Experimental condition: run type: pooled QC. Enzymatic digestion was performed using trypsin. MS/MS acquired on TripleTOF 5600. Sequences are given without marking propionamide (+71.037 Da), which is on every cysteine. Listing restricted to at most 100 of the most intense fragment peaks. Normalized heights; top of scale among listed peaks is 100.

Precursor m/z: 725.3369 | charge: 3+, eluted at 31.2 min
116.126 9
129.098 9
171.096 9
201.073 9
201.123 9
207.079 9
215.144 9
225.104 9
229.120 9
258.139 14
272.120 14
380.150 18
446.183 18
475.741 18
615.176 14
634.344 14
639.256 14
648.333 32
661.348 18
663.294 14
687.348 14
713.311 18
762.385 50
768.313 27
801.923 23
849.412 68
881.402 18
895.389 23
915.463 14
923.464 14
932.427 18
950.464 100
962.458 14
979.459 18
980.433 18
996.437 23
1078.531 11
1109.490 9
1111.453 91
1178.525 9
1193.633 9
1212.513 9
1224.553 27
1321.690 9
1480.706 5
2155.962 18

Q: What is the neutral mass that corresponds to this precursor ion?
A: 2172.989 Da = 3 × (m/z − 1.00728).

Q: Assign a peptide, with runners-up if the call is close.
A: SEYKMEIDDLTSNMEAVAK [99%]

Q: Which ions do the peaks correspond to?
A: 648.333 y6, 762.385 y7, 849.412 y8, 950.464 y9, 475.741 y9^2+, 979.459 y17^2+, 380.150 b3, 768.313 b6, 881.402 b7, 996.437 b8, 1111.453 b9, 1224.553 b10, 663.294 b11^2+, 201.123 y2-17, 229.120 internal-ID

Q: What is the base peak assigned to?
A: The m/z 950.464 peak is y9, meaning the last 9 residues (TSNMEAVAK), charge 1+.

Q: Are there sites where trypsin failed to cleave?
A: Yes, 1; the enzyme did not cut after K4.

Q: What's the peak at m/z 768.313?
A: The ion b6 gives the peak at m/z 768.313; it corresponds to the first 6 residues (SEYKME), charge 1+.